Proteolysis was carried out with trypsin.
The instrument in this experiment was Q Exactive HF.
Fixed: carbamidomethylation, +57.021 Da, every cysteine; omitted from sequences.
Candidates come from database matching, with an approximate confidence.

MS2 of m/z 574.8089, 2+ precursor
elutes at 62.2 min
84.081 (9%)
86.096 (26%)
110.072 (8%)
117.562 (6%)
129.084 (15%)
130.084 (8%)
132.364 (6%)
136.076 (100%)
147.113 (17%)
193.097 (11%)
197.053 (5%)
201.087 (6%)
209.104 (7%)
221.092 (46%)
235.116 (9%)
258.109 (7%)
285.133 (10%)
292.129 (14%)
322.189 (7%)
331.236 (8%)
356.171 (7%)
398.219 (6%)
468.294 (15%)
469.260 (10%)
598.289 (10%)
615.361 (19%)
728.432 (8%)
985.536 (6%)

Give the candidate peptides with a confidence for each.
{"YGAEIFHALK": 0.99}

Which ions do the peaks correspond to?
84.08 (immonium K-NH3), 86.10 (immonium L/I), 110.07 (immonium H), 130.08 (y1-NH3), 136.08 (immonium Y), 147.11 (y1), 193.10 (a2), 201.09 (internal-AE), 209.10 (internal-HA), 221.09 (b2), 258.11 (internal-GAE), 285.13 (internal-FH), 292.13 (b3), 322.19 (internal-HAL), 331.24 (y3), 356.17 (internal-FHA), 398.22 (internal-IFH), 468.29 (y4), 615.36 (y5), 728.43 (y6), 985.54 (y9)

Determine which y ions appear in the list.
y1, y3, y4, y5, y6 and y9.

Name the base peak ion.
m/z 136.076: immonium Y, the immonium ion of tyrosine.

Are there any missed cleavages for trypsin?
The peptide contains none.

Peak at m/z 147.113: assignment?
The ion y1 gives the peak at m/z 147.113; it corresponds to the last residue (K), charge 1+.